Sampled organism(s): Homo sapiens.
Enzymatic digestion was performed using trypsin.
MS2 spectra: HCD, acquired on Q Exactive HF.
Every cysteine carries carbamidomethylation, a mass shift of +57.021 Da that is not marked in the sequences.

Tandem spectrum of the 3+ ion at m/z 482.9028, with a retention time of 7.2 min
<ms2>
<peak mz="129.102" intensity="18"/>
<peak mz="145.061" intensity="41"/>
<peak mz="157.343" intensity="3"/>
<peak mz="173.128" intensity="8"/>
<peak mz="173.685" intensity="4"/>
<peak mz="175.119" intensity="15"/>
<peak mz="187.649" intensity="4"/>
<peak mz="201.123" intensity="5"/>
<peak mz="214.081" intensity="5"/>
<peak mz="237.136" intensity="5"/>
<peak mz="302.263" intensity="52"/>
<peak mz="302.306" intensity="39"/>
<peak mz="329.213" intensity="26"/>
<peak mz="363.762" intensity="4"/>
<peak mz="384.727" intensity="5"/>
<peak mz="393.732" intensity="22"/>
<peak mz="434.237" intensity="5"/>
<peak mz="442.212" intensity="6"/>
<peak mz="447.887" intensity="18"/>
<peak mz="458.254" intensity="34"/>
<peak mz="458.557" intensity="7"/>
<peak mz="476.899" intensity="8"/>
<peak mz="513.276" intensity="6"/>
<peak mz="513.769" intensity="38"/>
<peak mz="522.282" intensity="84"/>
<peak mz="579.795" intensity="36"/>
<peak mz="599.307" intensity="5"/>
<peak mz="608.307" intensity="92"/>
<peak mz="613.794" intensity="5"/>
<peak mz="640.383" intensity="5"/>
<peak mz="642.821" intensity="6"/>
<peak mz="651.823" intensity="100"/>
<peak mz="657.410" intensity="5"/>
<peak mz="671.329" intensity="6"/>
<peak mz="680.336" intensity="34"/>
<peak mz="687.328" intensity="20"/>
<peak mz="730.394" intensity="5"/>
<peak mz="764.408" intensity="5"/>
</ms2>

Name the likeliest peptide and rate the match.
SGSGDQEEGGLRVR
Probability: 99%
Alternative assignments: none

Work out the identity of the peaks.
145.061 -> b2, 175.119 -> y1, 214.081 -> b3-H2O, 329.213 -> y6²⁺, 384.727 -> y7-H2O²⁺, 393.732 -> y7²⁺, 458.254 -> y8²⁺, 476.899 -> parent-H2O³⁺, 513.276 -> y9-H2O²⁺, 513.769 -> y9-NH3²⁺, 522.282 -> y9²⁺, 579.795 -> y10²⁺, 599.307 -> y11-H2O²⁺, 608.307 -> y11²⁺, 640.383 -> y6-NH3, 642.821 -> y12-H2O²⁺, 651.823 -> y12²⁺, 657.410 -> y6, 671.329 -> y13-H2O²⁺, 680.336 -> y13²⁺

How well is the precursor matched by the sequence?
Since the calculated m/z is 482.9026, the error works out to +0.5 ppm.

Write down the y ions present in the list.
y1, y6, y7, y8, y9, y10, y11, y12 and y13.

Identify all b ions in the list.
b2.

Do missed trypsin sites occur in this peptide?
Count: 1. Location: after R12.